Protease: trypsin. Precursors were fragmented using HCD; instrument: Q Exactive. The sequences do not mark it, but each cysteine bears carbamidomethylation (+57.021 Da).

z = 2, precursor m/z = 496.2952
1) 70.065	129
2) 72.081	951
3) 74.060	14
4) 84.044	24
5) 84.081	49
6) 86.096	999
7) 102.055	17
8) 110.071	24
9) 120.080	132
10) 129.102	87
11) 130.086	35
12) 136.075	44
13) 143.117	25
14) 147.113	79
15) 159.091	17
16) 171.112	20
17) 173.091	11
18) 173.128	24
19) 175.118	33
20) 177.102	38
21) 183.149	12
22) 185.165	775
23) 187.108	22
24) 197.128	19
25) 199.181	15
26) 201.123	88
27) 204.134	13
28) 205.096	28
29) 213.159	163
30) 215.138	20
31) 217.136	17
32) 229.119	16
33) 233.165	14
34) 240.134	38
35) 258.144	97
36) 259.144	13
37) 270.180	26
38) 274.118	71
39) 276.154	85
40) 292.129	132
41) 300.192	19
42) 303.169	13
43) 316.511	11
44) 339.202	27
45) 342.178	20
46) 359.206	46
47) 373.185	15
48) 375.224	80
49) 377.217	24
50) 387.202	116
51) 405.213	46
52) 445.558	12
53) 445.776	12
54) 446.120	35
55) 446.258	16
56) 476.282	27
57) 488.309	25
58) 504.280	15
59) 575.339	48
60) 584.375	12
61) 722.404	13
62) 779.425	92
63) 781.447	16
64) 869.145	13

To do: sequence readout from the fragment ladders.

The precursor ion (m/z 496.2952, charge 2+) has a neutral mass of 990.576 Da.

The y series is read from the C-terminus and starts from water plus a proton (19.018):
y1 147.113: +128.095 = K
y2 276.154: +129.041 = E
y3 375.224: +99.070 = V
y4 488.309: +113.085 = L/I
y5 575.339: +87.030 = S
y6 722.404: +147.065 = F
y7 779.425: +57.021 = G
Step from the final y ion to the whole peptide (MH+): 212.16 = a gap (could be L/I + V, in either order)

b ions, from the N-terminus, starting at a proton (1.007):
b2 213.159: +212.152 = a gap (could be L/I + V, in either order)
b3 270.180: +57.021 = G
b5 504.280: +234.100 = a gap (could be A + Y, or F + S, or H + P, in either order)

Sequence with mass gaps: {212.152}GFSLVEK. Read L as L or I.

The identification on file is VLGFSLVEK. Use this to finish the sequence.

VL accounts for the 212.152 gap (calc. 212.152).
The peptide's calculated mass is 990.575 Da.

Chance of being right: 0.99
Assignments: 72.08: V immonium, 84.04: E-H2O immonium, 84.08: K-NH3 immonium, 86.10: L/I immonium, 102.06: E immonium, 120.08: F immonium, 129.10: y1-H2O+, 130.09: y1-NH3+, 143.12: internal LG-CO, 147.11: y1+, 171.11: internal LG, 173.13: internal SL-CO, 177.10: internal GF-CO, 185.17: a2+, 201.12: internal SL, 205.10: internal GF, 213.16: b2+, 229.12: internal VE, 258.14: y2-H2O+, 270.18: b3+, 274.12: internal GFS-H2O, 276.15: y2+, 292.13: internal GFS, 300.19: internal SLV, 375.22: y3+, 405.21: internal LGFS, 476.28: a5+, 488.31: y4+, 504.28: b5+, 575.34: y5+, 722.40: y6+, 779.43: y7+